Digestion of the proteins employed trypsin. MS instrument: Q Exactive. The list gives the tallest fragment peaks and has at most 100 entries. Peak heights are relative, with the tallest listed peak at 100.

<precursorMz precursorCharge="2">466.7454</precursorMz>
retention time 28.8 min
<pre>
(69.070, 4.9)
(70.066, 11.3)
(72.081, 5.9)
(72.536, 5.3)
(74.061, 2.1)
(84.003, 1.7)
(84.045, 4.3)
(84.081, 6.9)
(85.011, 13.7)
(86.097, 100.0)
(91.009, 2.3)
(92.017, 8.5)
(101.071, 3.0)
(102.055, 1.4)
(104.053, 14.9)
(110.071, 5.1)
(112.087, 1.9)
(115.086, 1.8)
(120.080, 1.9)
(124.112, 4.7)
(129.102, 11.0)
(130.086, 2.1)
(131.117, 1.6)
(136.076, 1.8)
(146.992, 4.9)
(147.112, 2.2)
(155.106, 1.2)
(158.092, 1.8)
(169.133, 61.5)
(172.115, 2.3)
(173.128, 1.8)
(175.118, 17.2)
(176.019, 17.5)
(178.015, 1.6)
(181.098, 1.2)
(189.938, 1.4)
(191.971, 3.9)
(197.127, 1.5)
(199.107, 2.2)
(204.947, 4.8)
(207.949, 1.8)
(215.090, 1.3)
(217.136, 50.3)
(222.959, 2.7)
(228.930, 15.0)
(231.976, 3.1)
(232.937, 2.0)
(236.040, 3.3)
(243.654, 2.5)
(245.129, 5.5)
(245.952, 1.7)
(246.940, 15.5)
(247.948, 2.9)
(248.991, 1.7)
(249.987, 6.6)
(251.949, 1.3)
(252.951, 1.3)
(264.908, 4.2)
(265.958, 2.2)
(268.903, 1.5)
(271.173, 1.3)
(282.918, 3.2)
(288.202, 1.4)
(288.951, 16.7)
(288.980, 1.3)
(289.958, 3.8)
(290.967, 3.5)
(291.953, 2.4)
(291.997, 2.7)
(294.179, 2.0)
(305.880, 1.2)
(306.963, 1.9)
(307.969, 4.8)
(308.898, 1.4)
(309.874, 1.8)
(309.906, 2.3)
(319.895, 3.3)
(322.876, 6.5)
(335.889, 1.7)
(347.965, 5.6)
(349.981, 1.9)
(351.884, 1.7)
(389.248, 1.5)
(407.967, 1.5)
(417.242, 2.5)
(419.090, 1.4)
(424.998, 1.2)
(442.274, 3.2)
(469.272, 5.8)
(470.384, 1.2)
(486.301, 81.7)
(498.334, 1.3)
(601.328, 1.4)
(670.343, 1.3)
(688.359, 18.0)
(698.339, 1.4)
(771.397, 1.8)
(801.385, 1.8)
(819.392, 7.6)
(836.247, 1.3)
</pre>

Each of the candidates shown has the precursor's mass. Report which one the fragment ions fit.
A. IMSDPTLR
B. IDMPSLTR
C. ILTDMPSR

A fits best.

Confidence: 99%
Fragment assignments: 70.066 = immonium P, 74.061 = immonium T, 86.097 = immonium L/I, 104.053 = immonium M, 112.087 = immonium R-NH3, 158.092 = y1-NH3, 175.118 = y1, 181.098 = PT-H2O internal, 199.107 = PT internal, 217.136 = a2, 243.654 = y4++, 245.129 = b2, 271.173 = y2-NH3, 288.202 = y2, 389.248 = y3, 469.272 = y4-NH3, 486.301 = y4, 601.328 = y5, 670.343 = y6-H2O, 688.359 = y6, 801.385 = y7-H2O, 819.392 = y7